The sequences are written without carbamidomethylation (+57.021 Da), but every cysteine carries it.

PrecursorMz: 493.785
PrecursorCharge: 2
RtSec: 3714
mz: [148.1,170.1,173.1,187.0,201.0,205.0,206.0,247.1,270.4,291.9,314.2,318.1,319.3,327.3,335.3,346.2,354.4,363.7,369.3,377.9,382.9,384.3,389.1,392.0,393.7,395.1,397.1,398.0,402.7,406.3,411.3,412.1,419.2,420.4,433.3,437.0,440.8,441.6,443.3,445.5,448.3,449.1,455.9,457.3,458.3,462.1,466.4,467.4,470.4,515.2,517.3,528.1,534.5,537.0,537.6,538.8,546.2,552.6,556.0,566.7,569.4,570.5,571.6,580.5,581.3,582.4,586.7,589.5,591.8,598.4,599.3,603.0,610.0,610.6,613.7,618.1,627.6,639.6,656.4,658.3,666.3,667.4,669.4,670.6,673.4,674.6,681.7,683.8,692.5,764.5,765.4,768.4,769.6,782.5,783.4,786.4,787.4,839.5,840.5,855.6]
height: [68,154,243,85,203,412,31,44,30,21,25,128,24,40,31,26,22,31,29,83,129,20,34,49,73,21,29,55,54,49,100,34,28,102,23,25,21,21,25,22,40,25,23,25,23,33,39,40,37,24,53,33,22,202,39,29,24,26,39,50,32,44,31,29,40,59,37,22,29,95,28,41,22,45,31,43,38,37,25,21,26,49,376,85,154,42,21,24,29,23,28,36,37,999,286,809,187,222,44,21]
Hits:
#1 TVLRQALGE (almost certain)
Mods: none
Monoisotopic mass: 985.5556 Da
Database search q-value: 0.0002
Neutral mass: 985.555 Da
Residues whose order the peaks leave open: T1-V2
Ions assigned: 782.5 = b7, 786.4 = y7, 205.0 = y2, 669.4 = b6, 783.4 = b7+i, 173.1 = a2, 839.5 = b8, 201.0 = b2, 787.4 = y7+i, 673.4 = y6, 318.1 = y3, 420.4 = b8^2, 598.4 = b5, 187.0 = y2-18, 670.6 = b6+i, 148.1 = y1, 517.3 = y5, 840.5 = b8+i, 674.6 = y6+i, 581.3 = b5-17, 768.4 = y7-18, 599.3 = b5+i, 765.4 = b7-17, 314.2 = b3

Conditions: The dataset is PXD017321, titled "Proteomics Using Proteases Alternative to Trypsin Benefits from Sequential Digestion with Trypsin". Species sampled: Schizosaccharomyces pombe OY26. Sample details: strain: oy26; material: whole cell lysate; extract: in-gel digest with GluC. The protease used was Glu-C. The instrument in this experiment was LTQ Orbitrap Elite; ions were fragmented by CID. Low-resolution MS/MS; allow 0.5 m/z on fragment masses.